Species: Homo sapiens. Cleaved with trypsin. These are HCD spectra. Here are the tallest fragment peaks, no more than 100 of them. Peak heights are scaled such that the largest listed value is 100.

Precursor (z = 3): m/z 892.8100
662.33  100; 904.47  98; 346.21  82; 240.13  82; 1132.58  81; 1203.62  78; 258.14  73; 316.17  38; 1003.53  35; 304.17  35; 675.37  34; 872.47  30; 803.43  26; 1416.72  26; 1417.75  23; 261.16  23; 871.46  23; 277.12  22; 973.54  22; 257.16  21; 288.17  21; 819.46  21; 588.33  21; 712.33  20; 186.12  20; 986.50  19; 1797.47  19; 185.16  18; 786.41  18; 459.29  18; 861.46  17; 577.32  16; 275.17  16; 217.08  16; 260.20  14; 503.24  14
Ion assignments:
275.17 y2
346.21 y3
459.29 y4
588.33 y5
675.37 y6
904.47 y8
1003.53 y9
1132.58 y10
1203.62 y11
1416.72 y13
304.17 b2
803.43 b6
257.16 y2-H2O
258.14 y2-NH3
986.50 y9-NH3
786.41 b6-NH3
217.08 int. ES
277.12 int. FE
Top candidate: (+43.01)-LFEKLESEKLNVAEVTQSEIAQK (confidence 95%)
Mods: carbamylation on the N-terminus
Mass error: +2.4 ppm
Intensity explained: 58%
Order taken from the database: L1-F2, E3-E6, S7-L10, N11-V12, T16-Q17, Q22-K23